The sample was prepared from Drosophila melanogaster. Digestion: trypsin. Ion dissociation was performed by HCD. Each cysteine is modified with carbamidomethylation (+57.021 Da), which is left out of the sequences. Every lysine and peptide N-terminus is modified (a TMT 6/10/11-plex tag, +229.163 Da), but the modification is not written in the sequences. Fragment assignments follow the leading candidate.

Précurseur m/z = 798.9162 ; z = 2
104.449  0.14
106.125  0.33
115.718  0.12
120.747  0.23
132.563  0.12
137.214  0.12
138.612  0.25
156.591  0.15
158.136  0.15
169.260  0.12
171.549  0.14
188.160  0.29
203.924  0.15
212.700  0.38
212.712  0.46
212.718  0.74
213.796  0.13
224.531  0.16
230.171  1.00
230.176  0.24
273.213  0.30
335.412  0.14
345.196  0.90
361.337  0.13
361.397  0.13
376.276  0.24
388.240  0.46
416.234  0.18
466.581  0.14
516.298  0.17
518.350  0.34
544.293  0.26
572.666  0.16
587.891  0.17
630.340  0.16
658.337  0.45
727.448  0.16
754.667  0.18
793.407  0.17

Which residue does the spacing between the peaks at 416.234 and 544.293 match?
The residue matching the gap of 128.059 is glutamine (Q), residue mass 128.059.

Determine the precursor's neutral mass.
Neutral mass = 2 × (m/z − 1.00728) = 1595.818 Da.

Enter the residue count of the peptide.
A total of 10 residues.

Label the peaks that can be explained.
cleaved tag = 230.17; b_1 = 345.20; y_1 = 376.28; a_2 = 388.24; b_2 = 416.23; a_3 = 516.30; y_3 = 518.35; b_3 = 544.29; a_4 = 630.34; b_4 = 658.34

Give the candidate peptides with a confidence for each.
DAQNYEEAAK (confidence 0.99)

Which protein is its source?
Integrator complex subunit 10 (IntS10, Q9VZM7), residues 53 to 62.

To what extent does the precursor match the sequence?
Taking 798.9171 as the calculated m/z, the error equals -1.2 ppm.

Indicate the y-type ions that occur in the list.
y1 and y3.

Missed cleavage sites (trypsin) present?
None were missed.